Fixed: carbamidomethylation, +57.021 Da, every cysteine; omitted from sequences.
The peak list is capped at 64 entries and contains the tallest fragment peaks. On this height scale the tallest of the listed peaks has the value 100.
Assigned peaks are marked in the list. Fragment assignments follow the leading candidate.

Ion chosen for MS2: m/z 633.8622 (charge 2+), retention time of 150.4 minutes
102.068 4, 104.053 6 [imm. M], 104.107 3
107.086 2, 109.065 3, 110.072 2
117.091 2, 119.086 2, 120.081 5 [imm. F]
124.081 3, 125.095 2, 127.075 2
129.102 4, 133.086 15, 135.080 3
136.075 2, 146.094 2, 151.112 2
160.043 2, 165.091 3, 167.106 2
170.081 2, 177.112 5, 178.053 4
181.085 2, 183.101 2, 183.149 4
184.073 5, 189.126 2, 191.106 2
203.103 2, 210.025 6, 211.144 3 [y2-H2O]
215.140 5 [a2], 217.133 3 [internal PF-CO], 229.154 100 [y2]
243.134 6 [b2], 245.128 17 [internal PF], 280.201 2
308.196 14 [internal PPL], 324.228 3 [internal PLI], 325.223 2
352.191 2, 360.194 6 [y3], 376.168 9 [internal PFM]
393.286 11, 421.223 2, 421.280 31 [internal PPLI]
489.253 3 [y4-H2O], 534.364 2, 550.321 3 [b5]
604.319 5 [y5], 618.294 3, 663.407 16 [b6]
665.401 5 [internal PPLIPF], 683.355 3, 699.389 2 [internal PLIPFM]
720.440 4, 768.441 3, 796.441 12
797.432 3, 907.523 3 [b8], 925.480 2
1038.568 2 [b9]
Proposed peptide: LEPPLIPFMPL
ID confidence: almost certain, 99%
Competing matches: none
Modifications: none
Elemental formula: C63H99N11O14S
Calculated monoisotopic mass: 1265.7094 Da
Explained intensity: 64%
Cleavages seen: 5 of 10
Source protein: Rap guanine nucleotide exchange factor 4 (RAPGEF4, Q8WZA2)
Neutral mass: 1265.710 Da
Peptide ends: one end was not made by the enzyme
Order not fixed by the main ion series: L1-E2, P3-L5, P7-F8, P10-L11

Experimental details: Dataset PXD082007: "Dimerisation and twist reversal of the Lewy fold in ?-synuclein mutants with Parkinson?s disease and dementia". The biological material was derived from Homo sapiens. Protease for the digest: trypsin. Ions fragmented via HCD.